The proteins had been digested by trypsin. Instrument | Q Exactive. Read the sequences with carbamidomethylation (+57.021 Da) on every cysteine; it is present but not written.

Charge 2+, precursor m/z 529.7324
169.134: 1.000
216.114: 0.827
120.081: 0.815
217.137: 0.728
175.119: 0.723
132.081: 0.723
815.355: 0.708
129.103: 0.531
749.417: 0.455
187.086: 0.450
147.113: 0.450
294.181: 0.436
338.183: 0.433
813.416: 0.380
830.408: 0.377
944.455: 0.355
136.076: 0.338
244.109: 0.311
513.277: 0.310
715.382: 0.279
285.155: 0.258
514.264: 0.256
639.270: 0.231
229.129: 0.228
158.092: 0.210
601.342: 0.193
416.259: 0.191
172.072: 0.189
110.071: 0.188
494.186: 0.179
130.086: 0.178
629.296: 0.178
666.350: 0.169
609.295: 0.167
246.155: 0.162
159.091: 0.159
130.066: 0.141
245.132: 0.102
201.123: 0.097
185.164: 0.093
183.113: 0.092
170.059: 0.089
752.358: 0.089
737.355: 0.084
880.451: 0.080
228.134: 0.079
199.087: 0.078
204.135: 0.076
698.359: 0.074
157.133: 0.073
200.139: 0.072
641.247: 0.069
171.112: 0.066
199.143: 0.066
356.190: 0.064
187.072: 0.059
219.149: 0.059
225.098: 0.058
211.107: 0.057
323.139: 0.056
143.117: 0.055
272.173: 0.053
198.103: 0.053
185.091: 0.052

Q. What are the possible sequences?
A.
1. GWGEDGYFK (0.99)

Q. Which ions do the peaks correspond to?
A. 147.11 y(1)+ | 294.18 y(2)+ | 514.26 y(4)+ | 629.30 y(5)+ | 815.36 y(7)+ | 244.11 b(2)+ | 129.10 y(1)-H2O+ | 130.09 y(1)-NH3+ | 216.11 a(2)+ | 120.08 imm(F) | 136.08 imm(Y) | 159.09 imm(W)